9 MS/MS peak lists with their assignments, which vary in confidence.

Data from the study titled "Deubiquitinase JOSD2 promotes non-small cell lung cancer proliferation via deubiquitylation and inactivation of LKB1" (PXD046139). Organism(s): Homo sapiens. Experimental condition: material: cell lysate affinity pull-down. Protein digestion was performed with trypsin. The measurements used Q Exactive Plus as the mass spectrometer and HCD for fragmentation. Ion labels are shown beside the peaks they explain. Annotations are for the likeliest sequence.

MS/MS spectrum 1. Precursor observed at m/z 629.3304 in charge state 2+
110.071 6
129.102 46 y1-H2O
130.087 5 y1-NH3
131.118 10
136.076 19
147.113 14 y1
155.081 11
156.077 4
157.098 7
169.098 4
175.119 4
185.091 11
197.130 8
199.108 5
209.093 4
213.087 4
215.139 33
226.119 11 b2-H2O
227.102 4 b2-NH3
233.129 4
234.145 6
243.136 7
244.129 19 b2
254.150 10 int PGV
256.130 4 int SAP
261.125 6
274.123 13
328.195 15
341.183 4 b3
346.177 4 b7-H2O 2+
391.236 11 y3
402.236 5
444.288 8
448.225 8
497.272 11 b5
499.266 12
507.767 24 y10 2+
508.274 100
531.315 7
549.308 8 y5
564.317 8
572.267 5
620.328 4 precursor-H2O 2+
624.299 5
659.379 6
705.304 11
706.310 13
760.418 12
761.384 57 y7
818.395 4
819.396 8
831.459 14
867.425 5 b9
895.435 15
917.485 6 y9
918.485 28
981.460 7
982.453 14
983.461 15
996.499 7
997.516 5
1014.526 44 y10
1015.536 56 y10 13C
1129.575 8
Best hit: KDPGVPN[Deamidated]SAPFK, 98%

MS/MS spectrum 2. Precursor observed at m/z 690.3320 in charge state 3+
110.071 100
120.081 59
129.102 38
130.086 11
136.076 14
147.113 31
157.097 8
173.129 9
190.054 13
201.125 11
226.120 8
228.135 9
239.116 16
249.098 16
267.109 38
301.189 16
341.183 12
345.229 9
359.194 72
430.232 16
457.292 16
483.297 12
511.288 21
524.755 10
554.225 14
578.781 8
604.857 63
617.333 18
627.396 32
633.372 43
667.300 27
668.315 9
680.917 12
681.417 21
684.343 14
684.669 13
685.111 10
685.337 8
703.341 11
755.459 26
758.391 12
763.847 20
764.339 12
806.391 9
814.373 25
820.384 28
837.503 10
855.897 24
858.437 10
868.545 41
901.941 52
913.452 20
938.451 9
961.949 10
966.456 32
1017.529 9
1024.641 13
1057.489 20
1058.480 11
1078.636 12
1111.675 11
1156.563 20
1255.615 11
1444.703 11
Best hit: unknown

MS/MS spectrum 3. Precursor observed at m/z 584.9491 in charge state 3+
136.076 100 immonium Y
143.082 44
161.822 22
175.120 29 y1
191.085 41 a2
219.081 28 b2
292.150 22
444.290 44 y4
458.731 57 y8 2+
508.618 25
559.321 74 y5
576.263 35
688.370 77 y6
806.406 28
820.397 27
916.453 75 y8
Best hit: SMLEVNYPMEN[Deamidated]GIVR, 90%

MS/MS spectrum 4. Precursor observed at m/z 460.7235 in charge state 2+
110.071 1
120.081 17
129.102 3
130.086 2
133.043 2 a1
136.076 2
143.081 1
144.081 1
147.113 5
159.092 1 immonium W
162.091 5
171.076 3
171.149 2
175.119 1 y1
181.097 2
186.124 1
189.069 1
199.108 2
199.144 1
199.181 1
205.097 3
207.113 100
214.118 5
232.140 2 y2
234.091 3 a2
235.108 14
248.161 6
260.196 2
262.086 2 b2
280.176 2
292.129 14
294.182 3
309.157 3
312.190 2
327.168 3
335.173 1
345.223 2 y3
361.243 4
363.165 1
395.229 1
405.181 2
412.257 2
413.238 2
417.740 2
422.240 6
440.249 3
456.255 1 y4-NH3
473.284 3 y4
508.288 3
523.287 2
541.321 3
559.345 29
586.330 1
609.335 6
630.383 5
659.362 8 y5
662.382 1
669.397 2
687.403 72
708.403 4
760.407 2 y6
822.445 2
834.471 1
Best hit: C[Carbamidomethyl]TWQLGR, 90%

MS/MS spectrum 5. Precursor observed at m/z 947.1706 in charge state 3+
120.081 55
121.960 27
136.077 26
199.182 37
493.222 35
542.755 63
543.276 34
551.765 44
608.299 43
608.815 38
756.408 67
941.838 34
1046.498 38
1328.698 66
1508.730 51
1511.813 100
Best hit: no reliable match

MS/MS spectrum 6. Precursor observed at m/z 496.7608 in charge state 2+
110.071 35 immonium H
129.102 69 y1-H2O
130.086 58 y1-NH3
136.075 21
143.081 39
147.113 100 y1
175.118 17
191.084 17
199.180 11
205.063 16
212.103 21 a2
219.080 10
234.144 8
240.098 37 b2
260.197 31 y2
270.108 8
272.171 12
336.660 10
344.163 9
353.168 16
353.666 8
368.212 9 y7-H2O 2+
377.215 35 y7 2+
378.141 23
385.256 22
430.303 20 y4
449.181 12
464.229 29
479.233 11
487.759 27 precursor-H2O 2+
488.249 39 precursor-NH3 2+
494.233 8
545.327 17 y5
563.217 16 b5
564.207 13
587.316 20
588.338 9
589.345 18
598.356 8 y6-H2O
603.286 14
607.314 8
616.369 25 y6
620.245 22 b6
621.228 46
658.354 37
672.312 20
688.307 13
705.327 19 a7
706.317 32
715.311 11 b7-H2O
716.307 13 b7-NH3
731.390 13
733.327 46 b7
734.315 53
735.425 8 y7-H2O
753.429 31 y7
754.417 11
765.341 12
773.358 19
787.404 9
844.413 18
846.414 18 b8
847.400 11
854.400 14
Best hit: QE[Dehydrated]HADGLLK, 75%; or QEHAD[Dehydrated]GLLK, 15%; or none of these, 10%
Too few site-determining ions to place the modification firmly.

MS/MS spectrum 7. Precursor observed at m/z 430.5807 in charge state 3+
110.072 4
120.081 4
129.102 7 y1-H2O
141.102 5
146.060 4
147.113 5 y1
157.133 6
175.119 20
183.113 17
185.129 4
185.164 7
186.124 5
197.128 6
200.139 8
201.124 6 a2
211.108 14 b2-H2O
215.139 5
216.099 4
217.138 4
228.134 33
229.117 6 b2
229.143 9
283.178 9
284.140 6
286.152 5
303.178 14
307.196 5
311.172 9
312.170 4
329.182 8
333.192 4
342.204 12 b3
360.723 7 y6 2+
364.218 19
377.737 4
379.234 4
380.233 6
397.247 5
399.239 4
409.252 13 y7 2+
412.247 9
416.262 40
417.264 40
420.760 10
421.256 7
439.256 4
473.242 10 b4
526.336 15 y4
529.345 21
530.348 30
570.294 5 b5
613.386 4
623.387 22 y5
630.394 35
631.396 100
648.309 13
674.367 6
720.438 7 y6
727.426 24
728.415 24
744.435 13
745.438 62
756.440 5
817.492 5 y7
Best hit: VEIMPPPPK[Carbamidomethyl]PK, 55%; or VEIMPPPPKPK[Carbamidomethyl], 5%; or none of these, 40%
Too few site-determining ions to place the modification firmly.

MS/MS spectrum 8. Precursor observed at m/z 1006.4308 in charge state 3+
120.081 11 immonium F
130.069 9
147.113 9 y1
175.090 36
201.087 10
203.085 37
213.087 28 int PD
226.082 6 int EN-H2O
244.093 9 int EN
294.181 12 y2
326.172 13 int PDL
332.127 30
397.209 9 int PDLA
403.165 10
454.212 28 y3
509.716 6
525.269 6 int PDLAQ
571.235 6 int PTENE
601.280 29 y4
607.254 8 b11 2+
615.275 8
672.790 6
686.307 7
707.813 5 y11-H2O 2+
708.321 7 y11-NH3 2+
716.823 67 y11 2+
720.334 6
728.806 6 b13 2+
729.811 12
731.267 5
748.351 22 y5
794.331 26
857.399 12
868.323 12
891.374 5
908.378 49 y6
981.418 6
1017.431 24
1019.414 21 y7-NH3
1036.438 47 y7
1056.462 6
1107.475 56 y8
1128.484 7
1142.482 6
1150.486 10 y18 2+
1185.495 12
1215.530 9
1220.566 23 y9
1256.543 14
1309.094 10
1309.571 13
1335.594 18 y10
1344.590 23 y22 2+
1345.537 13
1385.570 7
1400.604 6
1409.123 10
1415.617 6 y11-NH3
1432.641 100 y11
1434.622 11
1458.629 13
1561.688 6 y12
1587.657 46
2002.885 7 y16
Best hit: M[Oxidation]AE[Dehydrated]AGFIHC[Carbamidomethyl]PTENEPDLAQC[Carbamidomethyl]FFC[Carbamidomethyl]FK, 85%; or none of these, 15%

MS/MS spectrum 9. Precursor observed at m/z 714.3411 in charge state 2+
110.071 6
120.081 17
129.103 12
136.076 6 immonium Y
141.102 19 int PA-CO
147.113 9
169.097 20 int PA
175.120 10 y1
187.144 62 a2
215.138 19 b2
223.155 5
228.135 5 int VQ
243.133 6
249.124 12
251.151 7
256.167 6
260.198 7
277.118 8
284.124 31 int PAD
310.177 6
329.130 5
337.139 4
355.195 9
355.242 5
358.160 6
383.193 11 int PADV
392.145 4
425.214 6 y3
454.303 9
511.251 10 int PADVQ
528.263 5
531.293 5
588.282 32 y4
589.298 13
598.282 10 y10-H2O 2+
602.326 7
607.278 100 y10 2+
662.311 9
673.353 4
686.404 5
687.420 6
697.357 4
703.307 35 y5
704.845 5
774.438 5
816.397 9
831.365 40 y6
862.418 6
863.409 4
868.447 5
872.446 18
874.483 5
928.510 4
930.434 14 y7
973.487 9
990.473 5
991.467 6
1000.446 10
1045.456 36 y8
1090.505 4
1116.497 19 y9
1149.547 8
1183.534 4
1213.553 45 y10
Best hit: TLPADVQN[Deamidated]YYSR, 99%